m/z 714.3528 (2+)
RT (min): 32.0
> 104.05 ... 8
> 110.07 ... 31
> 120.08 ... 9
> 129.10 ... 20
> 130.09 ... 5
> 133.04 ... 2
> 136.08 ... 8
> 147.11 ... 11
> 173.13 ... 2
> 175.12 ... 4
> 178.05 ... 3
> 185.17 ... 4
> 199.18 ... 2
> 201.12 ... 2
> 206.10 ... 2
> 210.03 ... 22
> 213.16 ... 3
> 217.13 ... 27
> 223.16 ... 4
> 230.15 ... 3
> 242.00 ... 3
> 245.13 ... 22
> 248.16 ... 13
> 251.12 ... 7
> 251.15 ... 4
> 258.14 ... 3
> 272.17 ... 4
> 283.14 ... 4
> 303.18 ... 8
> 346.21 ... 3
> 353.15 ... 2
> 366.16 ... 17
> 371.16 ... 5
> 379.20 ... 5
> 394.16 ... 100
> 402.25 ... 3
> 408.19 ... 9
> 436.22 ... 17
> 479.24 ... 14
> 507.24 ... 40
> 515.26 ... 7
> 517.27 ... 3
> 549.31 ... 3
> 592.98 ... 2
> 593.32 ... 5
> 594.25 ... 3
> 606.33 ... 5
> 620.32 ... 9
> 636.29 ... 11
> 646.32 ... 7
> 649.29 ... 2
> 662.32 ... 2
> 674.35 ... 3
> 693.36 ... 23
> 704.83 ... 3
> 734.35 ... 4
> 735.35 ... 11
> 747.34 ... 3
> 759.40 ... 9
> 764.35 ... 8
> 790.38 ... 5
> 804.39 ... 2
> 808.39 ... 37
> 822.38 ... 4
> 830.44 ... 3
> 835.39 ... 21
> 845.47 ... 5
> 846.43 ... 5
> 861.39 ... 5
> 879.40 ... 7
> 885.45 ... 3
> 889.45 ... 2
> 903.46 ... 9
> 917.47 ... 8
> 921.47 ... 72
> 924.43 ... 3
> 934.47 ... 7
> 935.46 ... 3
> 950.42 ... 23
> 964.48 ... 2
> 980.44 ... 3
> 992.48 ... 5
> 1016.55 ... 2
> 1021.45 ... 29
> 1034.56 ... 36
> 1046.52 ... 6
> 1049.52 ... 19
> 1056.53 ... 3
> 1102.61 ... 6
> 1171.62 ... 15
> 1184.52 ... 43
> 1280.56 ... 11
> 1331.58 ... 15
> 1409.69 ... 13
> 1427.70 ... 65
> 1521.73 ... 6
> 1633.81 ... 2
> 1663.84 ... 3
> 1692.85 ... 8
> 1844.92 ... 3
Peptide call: C[Pyro-carbamidomethyl]IHIIDSGIGMTK
Confidence in the match: 0.75
Could also be: nothing close
Labelled peaks: y1 +K 147.11, y2 +T 248.16, y3 +M 379.20, y4 +G 436.22, y5 +I 549.31, y6 +G 606.33, y7 +S 693.36, y8 +D 808.39, y9 +I 921.47, y10 +I 1034.56, y11 +H 1171.62, b3 +C[Pyro-carbamidomethyl]IH 394.16, b4 +I 507.24, b5 +I 620.32, b6 +D 735.35, b7 +S 822.38, b8 +G 879.40, b10 +IG 1049.52, y1-H2O 129.10, y1-NH3 130.09, y2-H2O 230.15, y8-H2O 790.38, y9-H2O 903.46, y10-H2O 1016.55, b8-H2O 861.39, a3 366.16, a4 479.24, p 1427.70, internal-IH-CO 223.16, internal-IH 251.15, internal-SGI 258.14, Imm-M 104.05, Imm-H 110.07

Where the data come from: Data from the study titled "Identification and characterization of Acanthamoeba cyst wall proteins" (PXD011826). Source species: Acanthamoeba castellanii str. Neff. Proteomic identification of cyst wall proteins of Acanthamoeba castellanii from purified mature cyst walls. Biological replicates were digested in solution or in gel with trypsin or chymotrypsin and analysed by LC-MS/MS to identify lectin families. Experimental condition: strain: Neff; material: purified mature cyst walls. Cleaved with trypsin.